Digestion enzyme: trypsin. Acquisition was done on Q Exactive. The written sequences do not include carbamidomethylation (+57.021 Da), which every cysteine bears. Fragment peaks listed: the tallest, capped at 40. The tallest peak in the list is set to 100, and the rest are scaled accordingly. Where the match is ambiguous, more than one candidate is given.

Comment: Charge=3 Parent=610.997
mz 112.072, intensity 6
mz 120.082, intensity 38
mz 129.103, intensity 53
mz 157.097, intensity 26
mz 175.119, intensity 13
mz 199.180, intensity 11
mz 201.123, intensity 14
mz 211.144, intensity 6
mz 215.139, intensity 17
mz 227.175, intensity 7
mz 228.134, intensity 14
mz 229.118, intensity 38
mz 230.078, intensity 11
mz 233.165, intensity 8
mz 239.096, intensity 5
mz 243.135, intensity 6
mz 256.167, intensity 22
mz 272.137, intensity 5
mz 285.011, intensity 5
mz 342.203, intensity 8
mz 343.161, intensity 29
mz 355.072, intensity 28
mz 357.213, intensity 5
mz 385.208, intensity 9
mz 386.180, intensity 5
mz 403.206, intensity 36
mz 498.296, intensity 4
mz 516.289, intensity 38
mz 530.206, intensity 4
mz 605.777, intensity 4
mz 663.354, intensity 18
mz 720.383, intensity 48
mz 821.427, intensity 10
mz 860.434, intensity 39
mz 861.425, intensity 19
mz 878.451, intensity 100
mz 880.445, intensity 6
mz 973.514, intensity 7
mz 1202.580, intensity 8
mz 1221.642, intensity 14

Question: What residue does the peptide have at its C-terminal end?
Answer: R (arginine).

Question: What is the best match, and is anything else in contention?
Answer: {"GVVEILNDIGTGFINNR": 0.99}

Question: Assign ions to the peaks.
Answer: y8 at 878.451, a2 at 129.103, y6 at 720.383, y8-18 at 860.434, y4 at 516.289, imm F at 120.082, internal VE at 229.118, y3 at 403.206, internal LND at 343.161, b2 at 157.097, b3 at 256.167, y8-17 at 861.425, y5 at 663.354, internal EI-28 at 215.139, internal VE-28 at 201.123, internal LN at 228.134, y1 at 175.119, internal ND at 230.078, internal IL-28 at 199.180, y7 at 821.427, b4 at 385.208, internal VEI at 342.203, y11-18 at 1202.580, y9-18 at 973.514, internal IL at 227.175, internal EI at 243.135, a4 at 357.213, y2-17 at 272.137, y3-17 at 386.180, b5 at 498.296